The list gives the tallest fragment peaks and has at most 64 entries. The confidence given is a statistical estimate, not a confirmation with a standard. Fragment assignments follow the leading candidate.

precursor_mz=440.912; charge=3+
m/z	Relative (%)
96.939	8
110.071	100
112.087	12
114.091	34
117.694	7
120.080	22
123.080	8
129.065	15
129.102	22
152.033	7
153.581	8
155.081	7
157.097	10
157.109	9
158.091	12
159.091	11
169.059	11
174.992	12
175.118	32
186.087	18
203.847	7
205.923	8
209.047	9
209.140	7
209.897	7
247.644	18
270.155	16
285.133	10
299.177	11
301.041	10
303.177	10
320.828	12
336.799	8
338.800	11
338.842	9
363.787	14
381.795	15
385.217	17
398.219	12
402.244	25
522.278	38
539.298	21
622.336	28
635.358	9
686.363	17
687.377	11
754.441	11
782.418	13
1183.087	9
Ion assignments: y1 +R at 175.12; y2 +Q at 303.18; y3 +V at 402.24; y4 +H at 539.30; y4++ at 270.16; y5 +F at 686.36; b3 +LRD at 385.22; b4 +H at 522.28; b5 +I at 635.36; b6 +F at 782.42; y1-H2O at 157.11; y1-NH3 at 158.09; int FH at 285.13; int HIF at 398.22; imm(H) at 110.07; imm(R-NH3) at 112.09; imm(F) at 120.08
Leading candidate: LRDHIFHVQR (near certain)
PTMs: none
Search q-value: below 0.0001
Protein match: Pup--protein ligase (NITMOv2_0805, A0A0K2G8H4)
Residues: 36-45
Order not fixed by the main ion series: L1-D3

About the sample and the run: Source species: Nitrospira moscoviensis. Experimental condition: run type: fraction series; strain: M-1; genome: NZ_CP011801.1; material: cells; medium: NOB mineral salts medium with nitrite; setting: membrane bioreactor, steady state; extract: soluble protein fraction, high pH reversed-phase fractionated; fraction: high pH fraction 6. The proteins were cleaved with trypsin. For these measurements the instrument was Q Exactive.